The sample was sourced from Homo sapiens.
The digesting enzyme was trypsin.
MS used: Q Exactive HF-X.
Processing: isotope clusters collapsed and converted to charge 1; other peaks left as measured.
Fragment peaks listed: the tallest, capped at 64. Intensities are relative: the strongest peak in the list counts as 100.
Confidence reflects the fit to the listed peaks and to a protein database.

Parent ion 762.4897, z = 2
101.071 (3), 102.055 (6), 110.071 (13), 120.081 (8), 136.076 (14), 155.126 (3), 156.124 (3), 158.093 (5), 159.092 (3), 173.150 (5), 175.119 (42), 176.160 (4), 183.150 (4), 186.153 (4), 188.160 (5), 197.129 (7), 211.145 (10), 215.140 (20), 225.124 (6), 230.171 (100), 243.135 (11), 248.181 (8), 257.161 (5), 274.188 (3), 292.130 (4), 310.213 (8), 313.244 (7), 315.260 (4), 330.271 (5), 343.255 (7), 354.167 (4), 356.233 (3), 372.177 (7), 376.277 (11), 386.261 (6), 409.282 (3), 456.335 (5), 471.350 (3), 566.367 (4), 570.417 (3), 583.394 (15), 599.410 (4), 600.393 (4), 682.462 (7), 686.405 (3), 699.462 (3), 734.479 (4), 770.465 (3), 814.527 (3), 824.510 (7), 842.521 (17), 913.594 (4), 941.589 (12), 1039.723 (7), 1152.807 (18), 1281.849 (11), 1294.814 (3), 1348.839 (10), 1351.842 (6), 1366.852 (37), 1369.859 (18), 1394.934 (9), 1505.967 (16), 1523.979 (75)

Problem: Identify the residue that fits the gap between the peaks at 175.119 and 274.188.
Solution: The step is 99.069; valine (V) has residue mass 99.068 and matches it.

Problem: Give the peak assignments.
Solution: 102.055 = a1 | 158.093 = y1-NH3 | 175.119 = y1 | 215.140 = a2 | 225.124 = b2-H2O | 230.171 = tag ion | 243.135 = b2 | 257.161 = y2-NH3 | 274.188 = y2 | 310.213 = internal VPL | 354.167 = b3-H2O | 356.233 = y3-NH3 | 372.177 = b3 | 409.282 = internal VPLV | 566.367 = y5-NH3 | 570.417 = internal LK(tmt)V | 583.394 = y5 | 600.393 = internal ELK(tmt) | 682.462 = y6 | 699.462 = internal ELK(tmt)V | 814.527 = a5 | 824.510 = b5-H2O | 842.521 = b5 | 913.594 = a6 | 941.589 = b6 | 1039.723 = y7 | 1152.807 = y8 | 1281.849 = y9 | 1394.934 = y10 | 1523.979 = prec

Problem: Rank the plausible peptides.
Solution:
1) ELELK(tmt)VPLVVR (0.99)

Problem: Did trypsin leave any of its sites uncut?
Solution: 1 in total, after K5.

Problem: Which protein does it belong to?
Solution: Succinate--CoA ligase [GDP-forming] subunit beta, mitochondrial (SUCLG2, Q96I99), residues 382 to 392.

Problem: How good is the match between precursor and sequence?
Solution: m/z calculated: 762.4898. Resulting error: -0.1 ppm.

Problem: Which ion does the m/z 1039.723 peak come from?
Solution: The signal at m/z 1039.723 corresponds to y7, namely the last 7 residues (KVPLVVR), charge 1+.